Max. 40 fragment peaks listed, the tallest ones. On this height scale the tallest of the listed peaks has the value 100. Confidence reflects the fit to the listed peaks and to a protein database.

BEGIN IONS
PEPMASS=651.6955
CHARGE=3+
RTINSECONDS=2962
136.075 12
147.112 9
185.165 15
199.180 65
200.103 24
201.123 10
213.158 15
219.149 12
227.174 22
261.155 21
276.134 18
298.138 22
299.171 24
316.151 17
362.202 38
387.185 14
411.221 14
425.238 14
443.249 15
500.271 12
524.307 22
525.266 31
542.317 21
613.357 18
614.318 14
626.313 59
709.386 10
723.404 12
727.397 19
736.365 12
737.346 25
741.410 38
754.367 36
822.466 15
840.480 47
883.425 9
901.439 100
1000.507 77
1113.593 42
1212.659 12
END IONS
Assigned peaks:
- 136.075: imm(Y)
- 147.112: y1
- 185.165: int(VI-CO)
- 199.180: a2
- 200.103: int(AQ)
- 201.123: int(TV)
- 213.158: int(VI)
- 227.174: b2
- 261.155: y2
- 276.134: int(FQ)
- 298.138: int(DTV-H2O)
- 299.171: int(VAQ)
- 316.151: int(DTV)
- 362.202: y3
- 387.185: int(DTVA)
- 425.238: b4-H2O
- 443.249: b4
- 524.307: b5-H2O
- 525.266: y4
- 542.317: b5
- 613.357: b6
- 626.313: y5
- 723.404: b7-H2O
- 736.365: y6-H2O
- 737.346: y6-NH3
- 741.410: b7
- 754.367: y6
- 822.466: b8-H2O
- 840.480: b8
- 883.425: y7-H2O
- 901.439: y7
- 1000.507: y8
- 1113.593: y9
- 1212.659: y10
Top hit: IIDTVAQVIVFQTYTNK
Match confidence: almost certain
Molecular formula: C90H145N21O27; Theoretical neutral mass: 1952.0619 Da; Error: +1.4 ppm; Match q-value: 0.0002; Source protein: Protein mono-ADP-ribosyltransferase PARP4 (PARP4, Q9UKK3)

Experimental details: The sample originates from Homo sapiens. The sample: material: primary CD4 T cells; extract: anti-PKCθ immunoprecipitation. The digestion used trypsin.